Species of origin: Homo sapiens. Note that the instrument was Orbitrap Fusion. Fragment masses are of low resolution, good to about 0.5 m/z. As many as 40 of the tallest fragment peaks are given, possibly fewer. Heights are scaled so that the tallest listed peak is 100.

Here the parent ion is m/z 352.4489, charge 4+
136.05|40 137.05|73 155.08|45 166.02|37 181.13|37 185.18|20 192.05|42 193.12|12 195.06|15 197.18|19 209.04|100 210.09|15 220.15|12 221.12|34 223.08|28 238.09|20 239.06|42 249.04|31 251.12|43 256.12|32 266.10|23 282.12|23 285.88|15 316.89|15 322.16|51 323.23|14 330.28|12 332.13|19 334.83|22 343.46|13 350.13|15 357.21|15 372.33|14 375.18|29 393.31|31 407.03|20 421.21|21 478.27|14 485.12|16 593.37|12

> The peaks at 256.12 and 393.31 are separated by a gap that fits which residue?
The spacing of 137.19 matches histidine (H), whose residue mass is 137.06.

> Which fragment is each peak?
y1-H2O at 137.05 | y1 at 155.08 | a2 at 181.13 | y3^2 at 197.18 | b2 at 209.04 | y2-H2O at 238.09 | y2 at 256.12 | b3 at 322.16 | b6-H2O^2 at 334.83 | y3-H2O at 375.18 | y3 at 393.31 | b4 at 421.21 | y5 at 593.37

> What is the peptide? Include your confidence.
AHLVQHQSIHTK[Label:13C(6)15N(2)] - secure, 99%

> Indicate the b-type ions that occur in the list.
b2, b3 and b4.

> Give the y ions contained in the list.
y1, y2, y3 and y5.